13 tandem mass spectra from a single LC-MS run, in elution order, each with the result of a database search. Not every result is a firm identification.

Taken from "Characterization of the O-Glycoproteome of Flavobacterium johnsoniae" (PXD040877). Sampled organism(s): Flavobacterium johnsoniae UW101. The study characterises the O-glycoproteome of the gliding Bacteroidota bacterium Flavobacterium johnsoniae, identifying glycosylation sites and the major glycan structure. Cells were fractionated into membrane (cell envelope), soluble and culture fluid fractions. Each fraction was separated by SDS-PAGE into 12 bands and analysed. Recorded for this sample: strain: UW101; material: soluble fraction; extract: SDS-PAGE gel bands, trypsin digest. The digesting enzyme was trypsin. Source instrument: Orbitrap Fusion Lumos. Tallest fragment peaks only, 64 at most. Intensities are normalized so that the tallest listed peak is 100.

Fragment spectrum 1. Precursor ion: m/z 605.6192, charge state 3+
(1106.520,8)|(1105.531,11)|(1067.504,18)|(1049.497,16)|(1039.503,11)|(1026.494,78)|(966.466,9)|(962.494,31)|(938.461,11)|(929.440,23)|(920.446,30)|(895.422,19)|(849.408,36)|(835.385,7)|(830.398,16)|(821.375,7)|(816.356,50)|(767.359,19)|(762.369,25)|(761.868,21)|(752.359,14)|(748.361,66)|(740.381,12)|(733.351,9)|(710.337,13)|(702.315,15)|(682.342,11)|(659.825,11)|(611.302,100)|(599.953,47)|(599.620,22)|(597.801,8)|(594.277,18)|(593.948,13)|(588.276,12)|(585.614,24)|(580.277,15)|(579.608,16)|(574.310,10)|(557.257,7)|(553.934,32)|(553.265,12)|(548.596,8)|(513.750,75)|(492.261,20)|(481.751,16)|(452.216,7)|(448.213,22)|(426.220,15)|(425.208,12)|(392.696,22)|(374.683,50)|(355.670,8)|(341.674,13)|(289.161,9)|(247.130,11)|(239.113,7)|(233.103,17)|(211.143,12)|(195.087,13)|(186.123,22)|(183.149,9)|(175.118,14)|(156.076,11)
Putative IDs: unidentified
Precursor neutral mass: 1813.836 Da

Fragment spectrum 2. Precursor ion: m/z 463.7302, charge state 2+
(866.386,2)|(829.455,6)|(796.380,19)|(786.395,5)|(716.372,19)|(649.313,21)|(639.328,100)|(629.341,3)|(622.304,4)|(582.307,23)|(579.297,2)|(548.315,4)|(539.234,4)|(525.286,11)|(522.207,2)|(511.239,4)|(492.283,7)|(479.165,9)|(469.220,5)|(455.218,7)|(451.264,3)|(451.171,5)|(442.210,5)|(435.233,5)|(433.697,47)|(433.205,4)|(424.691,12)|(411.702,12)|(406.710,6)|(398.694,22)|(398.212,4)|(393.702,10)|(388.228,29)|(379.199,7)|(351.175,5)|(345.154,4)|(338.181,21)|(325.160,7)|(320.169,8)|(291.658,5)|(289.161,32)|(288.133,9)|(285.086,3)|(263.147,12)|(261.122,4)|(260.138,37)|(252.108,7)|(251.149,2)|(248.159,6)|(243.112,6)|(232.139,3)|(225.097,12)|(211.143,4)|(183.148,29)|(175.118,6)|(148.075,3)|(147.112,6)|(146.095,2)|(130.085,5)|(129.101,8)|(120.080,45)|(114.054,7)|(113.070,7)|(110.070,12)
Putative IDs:
- [Delta:H(2)C(2)]-NFGGHVGGR [85%]
Explained intensity: 52%; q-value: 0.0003; Protein match: Outer membrane protein beta-barrel domain-containing protein (Fjoh_0885, A5FLJ4); Precursor neutral mass: 925.446 Da
What each peak is: imm(H) = 110.07; a1 = 113.07; imm(F) = 120.08; y1 = 175.12; y2 = 232.14; internal-GGH = 252.11; a2 = 260.14; y5++ = 263.15; b2 = 288.13; y3 = 289.16; y6++ = 291.66; y7++ = 320.17; b3 = 345.15; internal-GGHV = 351.18; y4 = 388.23; y8++ = 393.70; prec-NH3++ = 455.22; a5 = 511.24; b5-NH3 = 522.21; y5 = 525.29; b5 = 539.23; y6 = 582.31; y7-NH3 = 622.30; y7 = 639.33; y8 = 786.40

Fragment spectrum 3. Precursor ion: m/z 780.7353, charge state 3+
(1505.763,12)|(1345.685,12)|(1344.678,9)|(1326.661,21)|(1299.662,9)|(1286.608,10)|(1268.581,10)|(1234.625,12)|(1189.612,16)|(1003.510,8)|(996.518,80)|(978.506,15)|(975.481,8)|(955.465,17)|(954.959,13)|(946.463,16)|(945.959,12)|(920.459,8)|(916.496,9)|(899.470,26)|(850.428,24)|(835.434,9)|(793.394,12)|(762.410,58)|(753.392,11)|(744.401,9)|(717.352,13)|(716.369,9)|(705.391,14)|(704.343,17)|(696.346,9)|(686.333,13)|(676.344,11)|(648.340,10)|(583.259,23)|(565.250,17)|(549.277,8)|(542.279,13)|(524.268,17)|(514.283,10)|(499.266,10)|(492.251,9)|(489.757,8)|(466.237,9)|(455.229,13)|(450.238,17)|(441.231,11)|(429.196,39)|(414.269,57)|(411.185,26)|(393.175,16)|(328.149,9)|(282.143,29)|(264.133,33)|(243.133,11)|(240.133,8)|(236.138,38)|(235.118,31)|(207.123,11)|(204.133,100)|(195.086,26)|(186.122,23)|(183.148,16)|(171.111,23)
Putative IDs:
- [Acetyl]-EKELVGHGTLTHPHGFGSPIGK [75%]
- EK[Acetyl]ELVGHGTLTHPHGFGSPIGK [5%]
The peaks do not settle the modification site.
Protein match: Aromatic amino acid hydroxylase (Fjoh_1902, A5FIM7); Precursor neutral mass: 2339.184 Da
What each peak is under the best match: internal-IG = 171.11; y2-H2O = 186.12; internal-GH = 195.09; y2 = 204.13; internal-HP-CO = 207.12; internal-HP = 235.12; internal-EL = 243.13; b2-H2O = 282.14; b3-H2O = 411.19; y4 = 414.27; b3 = 429.20; y9-H2O++ = 441.23; y9++ = 450.24; y10-H2O++ = 489.76; a4 = 514.28; b4-H2O = 524.27; b4 = 542.28; internal-PHGFGS = 583.26; y7 = 705.39; y14-NH3++ = 716.37; y8-H2O = 744.40; y15++ = 753.39; y8 = 762.41; b7 = 835.43; y17++ = 850.43; y9 = 899.47; b17++ = 920.46; b18-H2O++ = 954.96; b18-NH3++ = 955.47; b9-H2O = 975.48; y10-H2O = 978.51; y10 = 996.52; b11-H2O = 1189.61; y12 = 1234.63; b12-H2O = 1326.66; b12 = 1344.68; b12 isotope = 1345.69; y15 = 1505.76

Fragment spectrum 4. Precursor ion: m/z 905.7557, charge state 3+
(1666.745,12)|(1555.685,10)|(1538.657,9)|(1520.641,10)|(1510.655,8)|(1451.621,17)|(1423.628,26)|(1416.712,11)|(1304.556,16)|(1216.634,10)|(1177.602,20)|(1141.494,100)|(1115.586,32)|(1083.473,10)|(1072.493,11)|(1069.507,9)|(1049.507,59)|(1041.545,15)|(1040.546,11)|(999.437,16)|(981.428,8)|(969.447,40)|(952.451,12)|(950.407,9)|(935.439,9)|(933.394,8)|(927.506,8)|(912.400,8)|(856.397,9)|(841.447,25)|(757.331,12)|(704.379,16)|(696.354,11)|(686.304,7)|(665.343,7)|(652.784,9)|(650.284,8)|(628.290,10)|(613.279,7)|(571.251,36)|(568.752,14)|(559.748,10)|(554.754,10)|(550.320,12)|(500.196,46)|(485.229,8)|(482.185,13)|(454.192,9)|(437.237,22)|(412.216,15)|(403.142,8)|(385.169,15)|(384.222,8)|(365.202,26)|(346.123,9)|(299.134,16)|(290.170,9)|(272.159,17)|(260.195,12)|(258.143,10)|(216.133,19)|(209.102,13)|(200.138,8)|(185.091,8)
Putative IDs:
- AHRPAYGTDGDYFSKPSAEDIFE[Methyl]K [90%]
Explained intensity: 62%; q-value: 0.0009; Protein match: 3-methyl-2-oxobutanoate dehydrogenase (2-methylpropanoyl-transferring) (Fjoh_4512, A5FBA2); Precursor neutral mass: 2714.245 Da
What each peak is: internal-PS = 185.09; b2 = 209.10; internal-SK = 216.13; b5-H2O++ = 258.14; y2-H2O = 272.16; y2 = 290.17; b3 = 365.20; internal-KPSA = 384.22; internal-PSAE = 385.17; internal-SAED = 403.14; y3 = 437.24; b9++ = 485.23; internal-PSAED = 500.20; y4 = 550.32; b11++ = 571.25; internal-PSAEDI = 613.28; b12++ = 652.78; y5 = 665.34; b6 = 696.35; y8 = 952.45; b9 = 969.45; y9 = 1049.51; b20++ = 1083.47; b11 = 1141.49; y10 = 1177.60; b12 = 1304.56; a13 = 1423.63; b13 = 1451.62; a14 = 1510.66; b14-H2O = 1520.64; b14 = 1538.66; b15 = 1666.75

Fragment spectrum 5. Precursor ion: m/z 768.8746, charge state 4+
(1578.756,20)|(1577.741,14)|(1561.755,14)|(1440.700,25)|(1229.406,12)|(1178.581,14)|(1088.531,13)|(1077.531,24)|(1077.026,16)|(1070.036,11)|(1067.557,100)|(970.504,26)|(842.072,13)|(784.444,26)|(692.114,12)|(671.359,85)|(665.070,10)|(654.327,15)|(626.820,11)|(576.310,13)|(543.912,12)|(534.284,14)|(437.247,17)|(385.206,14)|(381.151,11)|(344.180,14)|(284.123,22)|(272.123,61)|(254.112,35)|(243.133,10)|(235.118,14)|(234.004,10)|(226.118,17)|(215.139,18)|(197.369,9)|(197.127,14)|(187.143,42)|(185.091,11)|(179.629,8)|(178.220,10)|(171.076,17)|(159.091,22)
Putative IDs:
- STTLEWTTPVEHIHGNW[Oxidation]PGEIPHVYR [35%]
Precursor neutral mass: 3071.469 Da
What each peak is: imm(W) = 159.09; b2-H2O = 171.08; internal-TL-CO = 187.14; internal-PV = 197.13; internal-TL = 215.14; internal-PH = 235.12; internal-LE = 243.13; b3-H2O = 272.12; internal-PGE = 284.12; internal-TLE = 344.18; b4-H2O = 385.21; y3 = 437.25; y9++ = 534.28; internal-PVEHI = 576.31; y5-NH3 = 654.33; y5 = 671.36; y6 = 784.44; y8 = 970.50; y9 = 1067.56; y18++ = 1077.03; y18++ isotope = 1077.53; y12 = 1440.70; y13 = 1577.74; y13 isotope = 1578.76

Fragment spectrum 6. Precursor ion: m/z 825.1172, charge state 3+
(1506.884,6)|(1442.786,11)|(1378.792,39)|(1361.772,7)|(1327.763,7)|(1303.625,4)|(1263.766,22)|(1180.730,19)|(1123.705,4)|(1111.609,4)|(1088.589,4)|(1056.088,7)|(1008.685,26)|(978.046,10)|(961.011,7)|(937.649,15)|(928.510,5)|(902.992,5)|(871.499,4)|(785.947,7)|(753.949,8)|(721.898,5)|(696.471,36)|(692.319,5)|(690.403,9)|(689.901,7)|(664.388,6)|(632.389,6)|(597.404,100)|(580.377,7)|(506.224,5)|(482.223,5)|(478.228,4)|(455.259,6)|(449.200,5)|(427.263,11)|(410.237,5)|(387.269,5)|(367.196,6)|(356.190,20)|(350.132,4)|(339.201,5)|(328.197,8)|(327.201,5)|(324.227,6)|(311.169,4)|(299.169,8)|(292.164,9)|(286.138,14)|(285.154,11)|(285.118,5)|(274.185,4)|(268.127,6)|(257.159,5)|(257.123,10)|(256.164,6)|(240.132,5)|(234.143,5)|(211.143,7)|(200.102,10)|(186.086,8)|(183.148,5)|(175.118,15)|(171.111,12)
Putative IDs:
- VAQGVVDAYKN[Deamidated]M[Oxidation]GDAIKVPIIVR [99%]
Explained intensity: 83%; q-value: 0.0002; Protein match: Succinate--CoA ligase [ADP-forming] subunit beta (sucC, A5FHX8); Precursor neutral mass: 2472.330 Da
What each peak is: b2 = 171.11; y1 = 175.12; internal-PI-CO = 183.15; internal-QG = 186.09; internal-AQ = 200.10; internal-PI = 211.14; internal-GVV = 256.16; internal-AQG = 257.12; y2-NH3 = 257.16; y2 = 274.19; internal-QGV = 285.15; internal-VDA = 286.14; internal-YK = 292.16; b3 = 299.17; internal-PII = 324.23; a4 = 328.20; internal-DAY = 350.13; b4 = 356.19; y3 = 387.27; a5 = 427.26; internal-VDAY = 449.20; b5 = 455.26; internal-DAYK = 478.23; y5-NH3 = 580.38; y5 = 597.40; y12-CH4SO++ = 632.39; y12++ = 664.39; y13-CH4SO++ = 689.90; y13-CH4SO++ isotope = 690.40; y6 = 696.47; y13++ = 721.90; y14-CH4SO++ = 753.95; y14++ = 785.95; y16++ = 902.99; y8 = 937.65; y9 = 1008.69; y10 = 1123.71; y11 = 1180.73; y12-CH4SO = 1263.77; y12 = 1327.76; y13-CH4SO = 1378.79; y13 = 1442.79; y14-CH4SO = 1506.88

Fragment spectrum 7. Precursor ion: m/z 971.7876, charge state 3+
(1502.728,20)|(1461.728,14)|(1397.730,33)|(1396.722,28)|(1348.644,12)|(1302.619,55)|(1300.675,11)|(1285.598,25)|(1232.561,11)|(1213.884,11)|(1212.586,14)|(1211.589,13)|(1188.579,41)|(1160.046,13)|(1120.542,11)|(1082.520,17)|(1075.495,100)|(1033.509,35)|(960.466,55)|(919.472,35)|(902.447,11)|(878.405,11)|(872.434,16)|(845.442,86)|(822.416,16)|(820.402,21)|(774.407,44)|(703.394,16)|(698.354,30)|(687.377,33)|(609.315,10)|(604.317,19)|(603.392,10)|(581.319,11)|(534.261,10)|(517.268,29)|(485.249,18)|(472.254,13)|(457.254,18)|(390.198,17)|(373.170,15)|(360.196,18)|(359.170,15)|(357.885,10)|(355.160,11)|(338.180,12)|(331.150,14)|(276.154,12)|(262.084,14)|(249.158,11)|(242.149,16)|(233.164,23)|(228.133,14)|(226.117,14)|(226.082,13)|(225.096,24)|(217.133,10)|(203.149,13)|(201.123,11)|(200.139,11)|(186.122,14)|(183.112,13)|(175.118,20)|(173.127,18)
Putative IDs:
- NPHPNFLVGGM[Oxidation]AC[Carbamidomethyl]SINLDDASGLNAER[Dimethyl] [85%]
Explained intensity: 55%; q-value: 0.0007; Protein match: Nickel-dependent hydrogenase, large subunit (Fjoh_3907, A5FD05); Precursor neutral mass: 2912.341 Da
What each peak is: internal-SI-CO = 173.13; internal-SI-H2O = 183.11; y1-NH3 = 186.12; internal-IN-CO = 200.14; internal-SI = 201.12; y1 = 203.15; internal-IN = 228.13; internal-GGM[Oxidation] = 262.08; b3-H2O = 331.15; internal-PNF = 359.17; internal-PNFL = 472.25; y4 = 517.27; y6 = 687.38; y7 = 774.41; b7 = 820.40; y8 = 845.44; b8-NH3 = 902.45; b8 = 919.47; y9 = 960.47; b10 = 1033.51; y10 = 1075.50; y11 = 1188.58; y12-NH3 = 1285.60; y12 = 1302.62; y14 = 1502.73

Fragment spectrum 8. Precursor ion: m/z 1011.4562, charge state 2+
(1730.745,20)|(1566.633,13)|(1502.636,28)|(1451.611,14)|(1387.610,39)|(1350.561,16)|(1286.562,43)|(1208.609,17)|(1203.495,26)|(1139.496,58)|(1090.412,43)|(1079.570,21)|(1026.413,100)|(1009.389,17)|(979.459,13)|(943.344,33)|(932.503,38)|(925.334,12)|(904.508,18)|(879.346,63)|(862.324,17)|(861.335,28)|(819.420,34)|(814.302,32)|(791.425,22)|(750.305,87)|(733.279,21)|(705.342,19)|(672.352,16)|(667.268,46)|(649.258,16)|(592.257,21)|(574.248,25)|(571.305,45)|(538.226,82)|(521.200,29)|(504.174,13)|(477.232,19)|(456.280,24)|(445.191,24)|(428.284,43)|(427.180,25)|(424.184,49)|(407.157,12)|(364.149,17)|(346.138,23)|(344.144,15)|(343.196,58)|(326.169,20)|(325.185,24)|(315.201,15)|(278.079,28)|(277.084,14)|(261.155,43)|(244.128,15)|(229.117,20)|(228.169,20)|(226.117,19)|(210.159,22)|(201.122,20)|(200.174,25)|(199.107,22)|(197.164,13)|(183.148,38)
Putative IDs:
- KVDLDTFLFEM[Oxidation]ENM[Dioxidation]NK [90%]
Explained intensity: 85%; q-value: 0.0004; Protein match: Co-chaperone DjlA N-terminal domain-containing protein (Fjoh_0532, A5FMJ4); Precursor neutral mass: 2020.898 Da
What each peak is: a2 = 200.17; internal-DL-CO = 201.12; b2-H2O = 210.16; b2 = 228.17; internal-DL = 229.12; y2-NH3 = 244.13; y2 = 261.16; internal-EM[Oxidation] = 277.08; internal-NM[Dioxidation] = 278.08; a3 = 315.20; b3-H2O = 325.19; b3-NH3 = 326.17; b3 = 343.20; internal-DLD = 344.14; internal-DTF-H2O = 346.14; internal-DTF = 364.15; y3-NH3 = 407.16; y3 = 424.18; a4 = 428.28; internal-DLDT = 445.19; b4 = 456.28; internal-LDTF = 477.23; y4-NH3 = 521.20; y4 = 538.23; b5 = 571.31; y5-H2O = 649.26; y5 = 667.27; b6 = 672.35; y6-CH4SO = 750.31; a7 = 791.43; y6 = 814.30; b7 = 819.42; y7-CH4SO = 879.35; a8 = 904.51; y7-H2O = 925.33; b8 = 932.50; y7 = 943.34; prec-CH4SO++ = 979.46; y8-CH4SO = 1026.41; b9 = 1079.57; y8 = 1090.41; y9-CH4SO = 1139.50; y9 = 1203.50; b10 = 1208.61; y10-CH4SO = 1286.56; y10 = 1350.56; y11-CH4SO = 1387.61; y11 = 1451.61; y12-CH4SO = 1502.64; y12 = 1566.63; y14-CH4SO = 1730.75

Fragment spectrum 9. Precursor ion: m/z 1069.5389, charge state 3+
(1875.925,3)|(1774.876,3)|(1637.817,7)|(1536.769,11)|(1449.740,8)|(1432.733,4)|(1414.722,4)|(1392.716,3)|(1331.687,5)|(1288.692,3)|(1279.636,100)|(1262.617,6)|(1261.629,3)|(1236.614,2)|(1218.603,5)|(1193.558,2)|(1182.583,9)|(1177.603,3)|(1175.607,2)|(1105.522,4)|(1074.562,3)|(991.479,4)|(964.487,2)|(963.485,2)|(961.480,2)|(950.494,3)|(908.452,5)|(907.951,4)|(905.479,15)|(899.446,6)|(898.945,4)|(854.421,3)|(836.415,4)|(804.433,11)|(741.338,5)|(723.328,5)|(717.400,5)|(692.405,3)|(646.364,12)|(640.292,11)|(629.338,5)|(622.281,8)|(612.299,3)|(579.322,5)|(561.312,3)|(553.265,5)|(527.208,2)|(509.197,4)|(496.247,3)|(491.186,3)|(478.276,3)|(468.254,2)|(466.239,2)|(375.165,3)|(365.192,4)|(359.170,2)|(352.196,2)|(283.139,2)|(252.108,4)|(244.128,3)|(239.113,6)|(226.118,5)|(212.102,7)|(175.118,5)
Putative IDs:
- EN[Ammonia-loss]GDKITIHNLLTHTSGIPNYTSAPNFLR [70%]
Precursor neutral mass: 3205.595 Da
What each peak is: y1 = 175.12; internal-PN = 212.10; internal-TH = 239.11; internal-DK = 244.13; internal-HN = 252.11; internal-APN = 283.14; internal-TIH = 352.20; internal-PNF = 359.17; internal-IHN = 365.19; internal-PNY = 375.17; internal-TIHN = 466.24; internal-IHNL = 478.28; b9++ = 496.25; b5-H2O = 509.20; b5 = 527.21; b10++ = 553.27; a6 = 612.30; b6-H2O = 622.28; y5-NH3 = 629.34; b6 = 640.29; y5 = 646.36; y6 = 717.40; b7-H2O = 723.33; b7 = 741.34; y7 = 804.43; b8-H2O = 836.42; b8 = 854.42; b17-H2O++ = 898.95; b17-H2O++ isotope = 899.45; y8 = 905.48; b17++ = 907.95; b17++ isotope = 908.45; a9 = 963.49; b18++ = 964.49; b9 = 991.48; b10 = 1105.52; y10 = 1182.58; b11 = 1218.60; b23-H2O++ = 1236.61; y11-H2O = 1261.63; y11-NH3 = 1262.62; y11 = 1279.64; b12 = 1331.69; y12 = 1392.72; b13-H2O = 1414.72; b13 = 1432.73; y13 = 1449.74; y14 = 1536.77; y15 = 1637.82; y16 = 1774.88; y17 = 1875.93

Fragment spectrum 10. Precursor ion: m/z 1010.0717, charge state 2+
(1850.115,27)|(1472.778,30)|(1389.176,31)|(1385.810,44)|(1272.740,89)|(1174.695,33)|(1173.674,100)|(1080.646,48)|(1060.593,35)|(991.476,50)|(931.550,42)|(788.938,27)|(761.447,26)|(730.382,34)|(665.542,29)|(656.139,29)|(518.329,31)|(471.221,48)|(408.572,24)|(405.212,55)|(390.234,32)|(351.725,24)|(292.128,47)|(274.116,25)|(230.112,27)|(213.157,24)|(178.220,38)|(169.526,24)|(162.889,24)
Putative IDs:
- QYLTQIVIEGITAAGGTK[Dimethyl]K [80%]
Precursor neutral mass: 2018.129 Da
What each peak is: internal-IV = 213.16; internal-TQ = 230.11; b2-H2O = 274.12; b2 = 292.13; b3 = 405.21; y5 = 518.33; b6-NH3 = 730.38; y8 = 761.45; y10 = 931.55; y11 = 1060.59; y12 = 1173.67; y13 = 1272.74; y14 = 1385.81

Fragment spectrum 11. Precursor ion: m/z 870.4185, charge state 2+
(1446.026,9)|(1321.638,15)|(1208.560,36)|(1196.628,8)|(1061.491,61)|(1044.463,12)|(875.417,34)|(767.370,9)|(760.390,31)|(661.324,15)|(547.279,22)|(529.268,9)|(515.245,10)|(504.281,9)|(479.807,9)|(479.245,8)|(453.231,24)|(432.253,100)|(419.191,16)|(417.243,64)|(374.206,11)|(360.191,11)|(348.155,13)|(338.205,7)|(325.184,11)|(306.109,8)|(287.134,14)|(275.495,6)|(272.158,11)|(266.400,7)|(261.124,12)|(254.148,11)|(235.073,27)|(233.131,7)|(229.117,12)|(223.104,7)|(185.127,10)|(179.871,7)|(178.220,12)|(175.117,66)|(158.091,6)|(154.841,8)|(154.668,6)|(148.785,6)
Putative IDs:
- LASM[Oxidation]LFWDVNN[Deamidated]GISR [99%]
Explained intensity: 65%; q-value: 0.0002; Protein match: Urocanate hydratase (hutU, A5FIN3); Precursor neutral mass: 1738.822 Da
What each peak is: y1-NH3 = 158.09; y1 = 175.12; b2 = 185.13; internal-M[Oxidation]L-CO = 233.13; internal-SM[Oxidation] = 235.07; b3-H2O = 254.15; internal-M[Oxidation]L = 261.12; b3 = 272.16; internal-ASM[Oxidation] = 306.11; internal-SM[Oxidation]L = 348.16; b4 = 419.19; y4 = 432.25; y5-H2O = 529.27; y5 = 547.28; y6 = 661.32; y7 = 760.39; y8 = 875.42; y9-NH3 = 1044.46; y9 = 1061.49; y10 = 1208.56; y11 = 1321.64

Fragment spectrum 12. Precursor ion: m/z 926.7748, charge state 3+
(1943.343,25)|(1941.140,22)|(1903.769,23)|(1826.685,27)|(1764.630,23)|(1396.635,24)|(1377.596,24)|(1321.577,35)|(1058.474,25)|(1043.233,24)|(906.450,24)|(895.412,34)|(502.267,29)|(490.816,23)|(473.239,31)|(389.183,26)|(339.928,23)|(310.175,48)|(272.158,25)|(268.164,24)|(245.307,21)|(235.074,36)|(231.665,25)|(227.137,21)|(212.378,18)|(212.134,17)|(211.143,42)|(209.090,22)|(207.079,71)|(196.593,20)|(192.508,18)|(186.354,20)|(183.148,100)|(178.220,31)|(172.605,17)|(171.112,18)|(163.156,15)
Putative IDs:
- M[Oxidation]SPITSALLKN[Deamidated]DGIFDYATSYYYK [45%]
- M[Oxidation]SPITSALLKNDGIFDYATSYYYK with an M+1 precursor [10%]
The 1 Da shift has two readings: isotope or deamidation.
Precursor neutral mass: 2777.303 Da
What each peak is under the best match: a2 = 207.08; b2 = 235.07; internal-SAL = 272.16; y2 = 310.18; y3 = 473.24; y7 = 895.41; y8 = 1058.47

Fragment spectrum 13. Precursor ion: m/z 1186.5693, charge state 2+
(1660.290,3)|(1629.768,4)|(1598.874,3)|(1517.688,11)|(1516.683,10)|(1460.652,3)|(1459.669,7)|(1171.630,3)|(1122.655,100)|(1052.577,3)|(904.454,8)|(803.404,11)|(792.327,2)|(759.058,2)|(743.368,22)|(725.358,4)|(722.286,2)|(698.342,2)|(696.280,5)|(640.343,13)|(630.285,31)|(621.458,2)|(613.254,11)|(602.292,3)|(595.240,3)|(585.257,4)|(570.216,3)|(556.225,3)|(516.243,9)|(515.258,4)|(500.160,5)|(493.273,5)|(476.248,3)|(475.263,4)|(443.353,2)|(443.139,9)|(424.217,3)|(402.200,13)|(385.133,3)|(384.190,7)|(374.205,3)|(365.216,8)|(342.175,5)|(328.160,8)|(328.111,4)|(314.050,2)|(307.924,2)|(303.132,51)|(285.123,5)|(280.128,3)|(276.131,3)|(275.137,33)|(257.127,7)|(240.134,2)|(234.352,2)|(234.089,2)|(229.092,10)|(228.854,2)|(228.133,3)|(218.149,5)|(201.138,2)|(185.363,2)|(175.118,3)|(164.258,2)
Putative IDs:
- [Delta:H(2)C(2)]-EFVNNILGPDDDITYFQFAK [90%]
Explained intensity: 63%; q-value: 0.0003; Protein match: L-threonine dehydratase (ilvA, A5FIN1); Precursor neutral mass: 2371.124 Da
What each peak is: y2 = 218.15; internal-NI = 228.13; internal-NN = 229.09; a2 = 275.14; internal-FQ = 276.13; b2-H2O = 285.12; b2 = 303.13; internal-PDD = 328.11; internal-VNN = 328.16; internal-NNI = 342.18; y3 = 365.22; a3 = 374.21; b3-H2O = 384.19; internal-GPDD = 385.13; b3 = 402.20; internal-PDDD = 443.14; y4-H2O = 475.26; y4-NH3 = 476.25; y4 = 493.27; b4 = 516.24; internal-PDDDI = 556.23; a5 = 602.29; b5-NH3 = 613.25; b5 = 630.29; y5 = 640.34; b6-H2O = 725.36; b6 = 743.37; y6 = 803.40; y7 = 904.45; y12 = 1459.67; y13 = 1516.68; y13 isotope = 1517.69; y14 = 1629.77